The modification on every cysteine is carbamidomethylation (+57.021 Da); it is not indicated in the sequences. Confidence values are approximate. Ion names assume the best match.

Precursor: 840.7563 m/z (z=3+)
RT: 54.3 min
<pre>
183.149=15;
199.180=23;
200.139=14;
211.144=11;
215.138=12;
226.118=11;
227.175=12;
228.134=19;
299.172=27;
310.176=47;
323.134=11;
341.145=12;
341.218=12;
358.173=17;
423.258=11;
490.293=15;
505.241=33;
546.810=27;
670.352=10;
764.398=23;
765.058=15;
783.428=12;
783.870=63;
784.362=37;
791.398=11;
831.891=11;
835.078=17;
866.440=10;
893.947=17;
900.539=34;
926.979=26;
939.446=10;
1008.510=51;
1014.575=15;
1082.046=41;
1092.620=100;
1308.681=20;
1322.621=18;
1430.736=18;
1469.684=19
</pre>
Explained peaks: 215.138 [int(TL)]; 310.176 [y2]; 341.145 [b3-NH3]; 358.173 [b3]; 423.258 [y3]; 505.241 [b4]; 546.810 [y9++]; 764.398 [y19+++]; 791.398 [y13++]; 835.078 [prec-NH3+++]; 926.979 [y16++]; 939.446 [b8]; 1008.510 [y17++]; 1082.046 [y18++]; 1092.620 [y9]; 1308.681 [y11]
Potential peptides:
1. NDKFYGTLCISEPVKDMVIYK (fairly confident)
Modifications: only the fixed ones; Molecular formula: C114H178N26O34S2; Error: +1.2 ppm; Matched intensity: 50%; Protein's organism: Psylliodes chrysocephalus; Precursor neutral mass: 2519.247 Da; Order not fixed by the main ion series: N1-D2, G6-L8, C9-I10, S11-E12, P13-V18, Y20-K21

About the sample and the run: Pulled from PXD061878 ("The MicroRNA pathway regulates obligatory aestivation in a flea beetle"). The sample under study is from Psylliodes chrysocephalus. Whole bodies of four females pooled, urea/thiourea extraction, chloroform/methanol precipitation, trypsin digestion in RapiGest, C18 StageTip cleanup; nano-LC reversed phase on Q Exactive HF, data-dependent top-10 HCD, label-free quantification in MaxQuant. Proteins were proteolysed with trypsin. Fragmentation was carried out by HCD.